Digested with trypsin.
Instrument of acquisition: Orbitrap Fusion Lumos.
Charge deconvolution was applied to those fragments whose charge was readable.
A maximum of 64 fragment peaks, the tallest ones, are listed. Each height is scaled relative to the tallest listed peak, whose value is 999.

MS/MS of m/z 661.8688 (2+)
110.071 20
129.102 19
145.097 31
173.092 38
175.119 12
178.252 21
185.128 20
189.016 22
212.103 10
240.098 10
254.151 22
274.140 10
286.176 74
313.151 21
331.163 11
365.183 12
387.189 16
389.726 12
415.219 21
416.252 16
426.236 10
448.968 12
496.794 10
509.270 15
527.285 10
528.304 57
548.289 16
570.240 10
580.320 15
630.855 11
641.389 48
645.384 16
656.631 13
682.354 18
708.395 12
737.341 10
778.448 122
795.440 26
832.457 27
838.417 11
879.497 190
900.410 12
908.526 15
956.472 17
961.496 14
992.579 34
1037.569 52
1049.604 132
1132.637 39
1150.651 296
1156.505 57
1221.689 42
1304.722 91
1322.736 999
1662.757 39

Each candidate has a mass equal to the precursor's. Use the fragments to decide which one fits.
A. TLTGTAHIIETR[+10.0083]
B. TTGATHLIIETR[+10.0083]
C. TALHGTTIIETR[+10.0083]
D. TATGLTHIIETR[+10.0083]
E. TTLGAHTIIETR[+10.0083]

Option: D; peptide: TATGLTHIIETR[+10.0083]. Totals of matched b and y ions: 12 for A, 13 for B, 12 for C, 20 for D and 11 for E.

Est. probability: 99%
Fragment annotation: 1322.74 (parent), 1150.65 (y10), 879.50 (y7), 1049.60 (y9), 778.45 (y6), 286.18 (y2), 528.30 (y4), 1037.57 (b10), 641.39 (y5), 1221.69 (y11), 1132.64 (y10-H2O), 173.09 (b2), 992.58 (y8), 145.10 (a2), 795.44 (b8), 415.22 (y3), 313.15 (b4-H2O), 110.07 (immonium H), 185.13 (y1), 682.35 (b7), 908.53 (b9), 389.73 (y6++), 331.16 (b4), 496.79 (y8++), 426.24 (b5-H2O), 527.29 (b6-H2O), 274.14 (b3)